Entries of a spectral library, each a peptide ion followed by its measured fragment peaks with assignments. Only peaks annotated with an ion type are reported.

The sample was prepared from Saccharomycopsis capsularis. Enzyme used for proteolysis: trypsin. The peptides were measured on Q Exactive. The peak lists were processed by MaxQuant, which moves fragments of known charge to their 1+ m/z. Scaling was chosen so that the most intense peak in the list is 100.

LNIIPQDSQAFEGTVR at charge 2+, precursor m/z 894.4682
120.08 3 imm F
175.12 7 y1+
198.12 1 internal-PQ-CO
199.18 7 internal-II-CO
200.14 4 a2+
211.11 5 b2-NH3+
211.14 2 internal-IP
226.12 8 internal-PQ
227.17 1 internal-II
228.13 100 b2+
313.22 5 a3+
323.21 2 b3-H2O+
341.14 4 internal-PQD
341.22 59 b3+
358.21 2 y3-NH3+
426.31 3 a4+
432.25 5 y4+
454.30 1 b4+
561.30 2 y5+
610.28 1 y11-H2O++
659.31 3 y12-NH3++
708.37 3 y6+
779.40 4 y7+
907.46 1 y8+
994.49 8 y9+
1109.53 4 y10+
1237.58 1 y11+
1334.63 74 y12+
1447.71 2 y13+
Probability correct: 99%

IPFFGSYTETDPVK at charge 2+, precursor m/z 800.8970
102.06 4 imm E
120.08 100 imm F
129.10 32 y1-H2O+
130.09 20 y1-NH3+
136.08 33 imm Y
147.11 43 y1+
169.13 22 internal-PV-CO
183.15 32 a2+
197.13 13 internal-PV
211.14 46 b2+
213.09 6 internal-DP
217.13 93 internal-PF-CO
245.13 82 internal-PF
246.18 5 y2+
267.15 16 internal-FF-CO
292.13 4 internal-FGS
295.14 7 internal-FF
343.23 74 y3+
358.21 12 b3+
392.20 15 internal-PFF
449.21 5 internal-PFFG
458.26 6 y4+
559.31 11 y5+
688.35 6 y6+
744.36 16 y13++
789.40 19 y7+
952.45 12 y8+
1039.48 13 y9+
1096.51 24 y10+
1243.58 61 y11+
1390.64 14 y12+
Probability correct: 99%

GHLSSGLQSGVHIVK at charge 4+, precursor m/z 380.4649
101.07 22 imm Q
110.07 100 imm H
129.10 76 y1-H2O+
130.09 57 y1-NH3+
147.11 62 y1+
167.09 8 a2+
195.09 63 b2+
246.18 28 y2+
248.67 13 y4++
294.16 17 internal-GVH
308.17 22 b3+
359.26 12 y3+
425.25 13 y8-H2O++
464.23 11 b5-H2O+
496.32 21 y4+
511.26 10 a6+
521.25 27 b6-H2O+
539.26 56 b6+
652.41 12 y6+
739.44 18 y7+
850.48 34 y8-NH3+
Probability correct: 99%

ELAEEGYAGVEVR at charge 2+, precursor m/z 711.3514
102.05 25 a1+
136.07 29 imm Y
158.09 12 y1-NH3+
175.12 100 y1+
215.14 85 a2+
225.12 13 b2-H2O+
243.13 36 b2+
274.19 29 y2+
296.16 16 b3-H2O+
314.17 13 b3+
403.23 15 y3+
559.31 44 y5+
630.35 54 y6+
793.41 11 y7+
850.44 36 y8+
979.47 18 y9+
Probability correct: 99%

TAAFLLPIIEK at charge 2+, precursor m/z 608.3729
120.08 48 imm F
129.10 13 y1-H2O+
130.09 6 y1-NH3+
145.10 85 a2+
147.11 11 y1+
173.09 100 b2+
183.15 21 internal-LP-CO
191.12 21 internal-AF-CO
199.18 5 internal-LL-CO
211.14 30 internal-LP
215.14 4 internal-IE-CO
219.11 19 internal-AF
226.12 7 b3-H2O+
227.18 5 internal-LL
233.16 7 internal-FL-CO
243.13 5 internal-IE
244.13 43 b3+
258.14 8 y2-H2O+
261.16 9 internal-FL
276.16 9 y2+
290.15 2 internal-AAF
324.23 17 internal-LLP
332.20 10 internal-AFL
363.20 6 a4+
373.18 4 b4-H2O+
389.24 22 y3+
391.20 4 b4+
437.31 4 internal-LLPI
453.27 16 internal-PIIE
486.27 3 b5-H2O+
599.37 79 y5+
712.46 31 y6+
825.54 29 y7+
972.61 13 y8+
Probability correct: 99%

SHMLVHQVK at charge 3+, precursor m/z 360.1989
101.07 9 imm Q
104.05 13 imm M
110.07 100 imm H
129.10 31 y1-H2O+
130.09 23 y1-NH3+
147.11 19 y1+
197.10 11 a2+
200.14 5 internal-QV-CO
207.09 4 b2-H2O+
217.14 25 internal-ML-CO
225.10 51 b2+
228.14 5 internal-QV
237.13 7 internal-VH
245.13 8 internal-ML
256.15 10 y4++
266.12 21 internal-HQ
269.11 10 internal-HM
338.13 3 b3-H2O+
350.22 3 internal-LVH
356.14 35 b3+
356.23 9 y3-H2O+
357.21 11 y3-NH3+
365.19 10 internal-VHQ
374.24 6 y3+
469.22 11 b4+
481.26 2 internal-HMLV
511.29 14 y4+
568.29 5 b5+
610.36 7 y5+
991.55 20 y8+
Probability correct: 99%